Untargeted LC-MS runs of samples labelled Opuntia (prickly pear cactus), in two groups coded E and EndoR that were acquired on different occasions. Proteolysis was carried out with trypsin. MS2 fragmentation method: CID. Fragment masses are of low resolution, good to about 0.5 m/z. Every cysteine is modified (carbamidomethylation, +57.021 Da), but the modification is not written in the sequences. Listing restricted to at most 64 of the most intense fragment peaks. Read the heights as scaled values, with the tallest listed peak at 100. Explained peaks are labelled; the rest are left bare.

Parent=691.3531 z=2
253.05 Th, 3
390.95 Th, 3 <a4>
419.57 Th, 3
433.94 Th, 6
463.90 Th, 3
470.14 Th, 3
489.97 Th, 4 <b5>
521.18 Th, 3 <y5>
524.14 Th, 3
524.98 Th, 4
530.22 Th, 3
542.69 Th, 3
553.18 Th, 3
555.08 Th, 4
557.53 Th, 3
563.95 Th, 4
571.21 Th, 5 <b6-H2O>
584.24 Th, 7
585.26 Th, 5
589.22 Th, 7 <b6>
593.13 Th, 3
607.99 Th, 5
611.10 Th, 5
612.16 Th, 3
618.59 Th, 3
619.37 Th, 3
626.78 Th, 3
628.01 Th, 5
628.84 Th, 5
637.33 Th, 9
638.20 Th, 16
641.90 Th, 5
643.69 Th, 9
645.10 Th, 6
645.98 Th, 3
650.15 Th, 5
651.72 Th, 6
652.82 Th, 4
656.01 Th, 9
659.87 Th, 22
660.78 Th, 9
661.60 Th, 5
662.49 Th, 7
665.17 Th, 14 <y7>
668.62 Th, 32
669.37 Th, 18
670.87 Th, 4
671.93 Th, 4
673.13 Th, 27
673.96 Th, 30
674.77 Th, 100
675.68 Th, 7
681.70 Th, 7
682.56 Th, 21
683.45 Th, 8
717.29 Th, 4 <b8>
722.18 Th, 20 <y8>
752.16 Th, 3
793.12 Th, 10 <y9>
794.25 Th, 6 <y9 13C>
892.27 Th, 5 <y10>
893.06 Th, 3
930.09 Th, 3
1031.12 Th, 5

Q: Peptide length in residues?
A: The peptide has 15 residues.

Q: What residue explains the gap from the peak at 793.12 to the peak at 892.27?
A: Subtraction gives 99.15, which matches the residue mass of valine (V) (99.07).

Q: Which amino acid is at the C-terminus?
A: It is lysine (K).

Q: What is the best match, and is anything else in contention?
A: GTM[Oxidation]LAVAGGSSTSVK
Chance of being right: 99%